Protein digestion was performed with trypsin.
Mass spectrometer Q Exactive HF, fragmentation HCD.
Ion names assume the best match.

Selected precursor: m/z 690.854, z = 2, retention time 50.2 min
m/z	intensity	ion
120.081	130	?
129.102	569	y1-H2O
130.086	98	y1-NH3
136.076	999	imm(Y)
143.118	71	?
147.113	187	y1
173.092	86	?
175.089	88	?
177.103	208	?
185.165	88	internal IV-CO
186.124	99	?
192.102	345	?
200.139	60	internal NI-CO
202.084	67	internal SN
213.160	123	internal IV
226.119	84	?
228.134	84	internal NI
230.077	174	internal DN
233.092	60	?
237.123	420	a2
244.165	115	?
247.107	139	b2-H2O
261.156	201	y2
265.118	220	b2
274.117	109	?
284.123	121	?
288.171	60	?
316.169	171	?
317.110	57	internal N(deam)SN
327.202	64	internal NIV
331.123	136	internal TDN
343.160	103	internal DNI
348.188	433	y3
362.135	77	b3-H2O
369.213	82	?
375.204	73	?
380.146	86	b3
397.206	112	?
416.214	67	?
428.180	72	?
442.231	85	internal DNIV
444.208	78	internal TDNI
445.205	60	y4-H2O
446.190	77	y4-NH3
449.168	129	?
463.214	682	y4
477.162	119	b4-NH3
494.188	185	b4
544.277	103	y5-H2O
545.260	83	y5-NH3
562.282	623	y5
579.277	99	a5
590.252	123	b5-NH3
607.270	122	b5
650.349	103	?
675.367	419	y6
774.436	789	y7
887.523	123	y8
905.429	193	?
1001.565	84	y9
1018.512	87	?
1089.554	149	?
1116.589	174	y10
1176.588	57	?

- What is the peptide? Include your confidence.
  1. YTDNIVIVN(deam)SNK - 0.98

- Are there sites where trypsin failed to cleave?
  None present.

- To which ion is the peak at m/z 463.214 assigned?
  For m/z 463.214, the assignment is y4: the last 4 residues (NSNK), charge 1+.

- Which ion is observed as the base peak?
  For m/z 136.076, the assignment is imm(Y): the immonium ion of tyrosine.